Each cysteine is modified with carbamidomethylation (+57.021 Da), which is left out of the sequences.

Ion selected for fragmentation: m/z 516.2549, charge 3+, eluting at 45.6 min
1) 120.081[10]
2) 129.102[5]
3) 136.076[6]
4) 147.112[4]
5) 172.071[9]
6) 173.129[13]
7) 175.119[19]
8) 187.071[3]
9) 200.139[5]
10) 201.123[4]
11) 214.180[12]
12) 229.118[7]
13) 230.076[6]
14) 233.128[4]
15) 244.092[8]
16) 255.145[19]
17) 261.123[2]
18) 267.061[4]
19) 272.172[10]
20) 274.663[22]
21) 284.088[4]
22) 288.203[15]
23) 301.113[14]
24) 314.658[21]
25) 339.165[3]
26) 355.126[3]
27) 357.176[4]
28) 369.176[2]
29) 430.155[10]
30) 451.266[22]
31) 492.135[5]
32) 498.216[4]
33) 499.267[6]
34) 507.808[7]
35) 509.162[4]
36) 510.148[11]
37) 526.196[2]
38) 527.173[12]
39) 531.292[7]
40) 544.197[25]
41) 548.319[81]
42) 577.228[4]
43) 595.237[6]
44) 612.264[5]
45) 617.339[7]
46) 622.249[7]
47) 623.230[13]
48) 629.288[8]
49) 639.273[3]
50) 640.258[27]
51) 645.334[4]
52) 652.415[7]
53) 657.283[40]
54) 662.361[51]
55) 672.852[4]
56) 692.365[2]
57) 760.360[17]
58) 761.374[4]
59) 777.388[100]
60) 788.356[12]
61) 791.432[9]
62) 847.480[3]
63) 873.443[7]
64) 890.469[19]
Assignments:
  777.388 y6
  548.319 y4
  662.361 y5
  657.283 b6
  640.258 b6-NH3
  544.197 b5
  274.663 y4^2
  451.266 y3
  175.119 y1
  890.469 y7
  760.360 y6-NH3
  288.203 y2
  301.113 b3
  527.173 b5-NH3
  430.155 b4
  172.071 b2
  629.288 a6
  244.092 EN internal
  531.292 y4-NH3
  873.443 y7-NH3
  229.118 ID internal
  230.076 DN internal
  136.076 imm Y
  357.176 ENI internal
  201.123 ID-CO internal
  233.128 PY-CO internal
  645.334 y5-NH3
  284.088 b3-NH3
  339.165 ENI-H2O internal
  639.273 b6-H2O
  187.071 GE internal
  261.123 PY internal
Potential peptides: {"NGEENIIDNPYLR": 0.99}
Formula: C66H103N19O24
Matched intensity: 71%
Protein match: Transcription initiation factor TFIID subunit 8 (TAF8, Q7Z7C8)
Location: 284-296
Protein's organism: Homo sapiens

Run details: The sample comes from Homo sapiens. Digestion was done with trypsin. The fragmentation method was HCD.